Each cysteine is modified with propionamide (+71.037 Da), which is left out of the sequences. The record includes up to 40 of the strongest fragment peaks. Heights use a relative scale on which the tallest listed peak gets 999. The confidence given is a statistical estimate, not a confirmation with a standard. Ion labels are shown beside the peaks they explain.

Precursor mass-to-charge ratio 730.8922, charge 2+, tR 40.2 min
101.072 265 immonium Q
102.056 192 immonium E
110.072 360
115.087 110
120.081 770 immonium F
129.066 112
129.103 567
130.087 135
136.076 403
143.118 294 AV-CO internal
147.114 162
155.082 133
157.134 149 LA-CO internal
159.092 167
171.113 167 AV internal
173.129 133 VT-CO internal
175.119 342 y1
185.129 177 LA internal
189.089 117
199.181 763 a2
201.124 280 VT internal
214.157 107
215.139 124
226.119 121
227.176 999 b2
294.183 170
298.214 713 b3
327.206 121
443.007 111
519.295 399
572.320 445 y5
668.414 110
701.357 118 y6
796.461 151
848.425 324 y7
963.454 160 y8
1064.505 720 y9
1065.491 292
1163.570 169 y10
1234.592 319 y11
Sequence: ILAVTDFEPTQAR
Confidence: 0.99
Runners-up: nothing close
Modifications: none; Elemental formula: C65H105N17O21; Calculated monoisotopic mass: 1459.7671 Da; Error: +1.9 ppm; Share of listed intensity explained: 65%; Bond coverage: 8 of 12; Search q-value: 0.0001; Protein: Endoplasmic reticulum aminopeptidase 2 (ERAP2, Q6P179); Organism: Homo sapiens; Stretches of unproven order: P9-A12

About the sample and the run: This one is from Homo sapiens. Conditions of this sample: material: primary hepatic stellate cells; treatment: vehicle (PBS); time: 1 h; extract: anti-His tag co-immunoprecipitation. Digestion was done with trypsin. Fragment spectra were generated by HCD and measured on Orbitrap Fusion.